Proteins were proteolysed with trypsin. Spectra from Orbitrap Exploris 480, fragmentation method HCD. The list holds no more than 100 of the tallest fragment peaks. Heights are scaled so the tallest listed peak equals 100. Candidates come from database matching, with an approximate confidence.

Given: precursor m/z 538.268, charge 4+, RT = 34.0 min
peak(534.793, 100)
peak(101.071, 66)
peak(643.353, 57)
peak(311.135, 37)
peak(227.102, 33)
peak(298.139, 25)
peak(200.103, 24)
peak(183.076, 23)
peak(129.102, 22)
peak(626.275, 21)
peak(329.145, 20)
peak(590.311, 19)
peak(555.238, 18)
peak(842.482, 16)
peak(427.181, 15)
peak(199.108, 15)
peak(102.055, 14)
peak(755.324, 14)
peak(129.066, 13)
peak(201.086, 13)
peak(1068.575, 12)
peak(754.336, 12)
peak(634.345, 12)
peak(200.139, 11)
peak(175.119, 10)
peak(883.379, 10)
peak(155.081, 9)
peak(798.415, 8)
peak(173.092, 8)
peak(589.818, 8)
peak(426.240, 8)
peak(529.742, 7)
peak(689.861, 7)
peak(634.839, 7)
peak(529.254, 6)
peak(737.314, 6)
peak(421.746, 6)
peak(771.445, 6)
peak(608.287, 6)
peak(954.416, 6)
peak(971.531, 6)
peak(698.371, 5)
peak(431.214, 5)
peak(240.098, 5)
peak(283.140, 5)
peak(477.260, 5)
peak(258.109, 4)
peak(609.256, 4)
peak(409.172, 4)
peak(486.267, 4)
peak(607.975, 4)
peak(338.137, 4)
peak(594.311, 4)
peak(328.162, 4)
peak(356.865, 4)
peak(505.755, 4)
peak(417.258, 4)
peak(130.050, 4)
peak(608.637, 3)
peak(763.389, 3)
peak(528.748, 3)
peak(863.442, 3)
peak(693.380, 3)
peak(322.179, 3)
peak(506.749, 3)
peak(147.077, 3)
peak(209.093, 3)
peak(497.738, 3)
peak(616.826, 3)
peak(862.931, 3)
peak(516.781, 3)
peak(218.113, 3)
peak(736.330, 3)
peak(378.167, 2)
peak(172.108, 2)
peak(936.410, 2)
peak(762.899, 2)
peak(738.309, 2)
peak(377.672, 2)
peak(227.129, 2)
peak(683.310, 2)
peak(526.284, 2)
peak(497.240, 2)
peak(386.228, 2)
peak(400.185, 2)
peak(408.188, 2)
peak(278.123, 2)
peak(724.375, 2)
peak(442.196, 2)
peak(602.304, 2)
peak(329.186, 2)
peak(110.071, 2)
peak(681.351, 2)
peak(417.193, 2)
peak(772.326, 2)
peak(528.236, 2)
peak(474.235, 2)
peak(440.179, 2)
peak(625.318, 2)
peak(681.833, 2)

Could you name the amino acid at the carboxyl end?
R, that is, arginine.

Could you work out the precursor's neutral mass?
Evaluating 4 × (m/z − 1.00728) gives 2149.043 Da.

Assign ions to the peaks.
{"175.119": "y1 +R", "417.258": "y4 +GGK", "643.353": "y6 +PE", "322.179": "y6^2", "771.445": "y7 +K", "386.228": "y7^2", "842.482": "y8 +A", "421.746": "y8^2", "971.531": "y9 +E", "486.267": "y9^2", "1068.575": "y10 +P", "534.793": "y10^2", "356.865": "y10^3", "634.345": "y12^2 +AQ", "698.371": "y13^2 +Q", "762.899": "y14^2 +E", "798.415": "y15^2 +A", "862.931": "y16^2 +E", "607.975": "y17^3 +P", "201.086": "b2 +EA", "329.145": "b3 +Q", "555.238": "b5 +PE", "626.275": "b6 +A", "755.324": "b7 +E", "883.379": "b8 +Q", "954.416": "b9 +A", "172.108": "y3-NH3^2", "477.260": "y9-H2O^2", "526.284": "y10-NH3^2", "589.818": "y11-H2O^2", "590.311": "y11-NH3^2", "689.861": "y13-NH3^2", "183.076": "b2-H2O", "311.135": "b3-H2O", "408.188": "b4-H2O", "409.172": "b4-NH3", "609.256": "b6-NH3", "737.314": "b7-H2O", "936.410": "b9-H2O", "102.055": "a1", "173.092": "a2", "199.108": "int(PE-CO)", "200.103": "int(AQ)", "200.139": "int(AK)", "209.093": "int(PE-H2O)", "227.102": "int(PE)", "240.098": "int(EQ-H2O)", "258.109": "int(EQ)", "298.139": "int(PEA)", "328.162": "int(QAQ)", "400.185": "int(AEQA)", "427.181": "int(PEAE)", "101.071": "imm Q"}

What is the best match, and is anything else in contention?
EAQPEAEQAQPEAKPEGGKR, very high, 99%

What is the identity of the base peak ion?
The ion at m/z 534.793 is y10^2, corresponding to the last 10 residues (PEAKPEGGKR), charge 2+.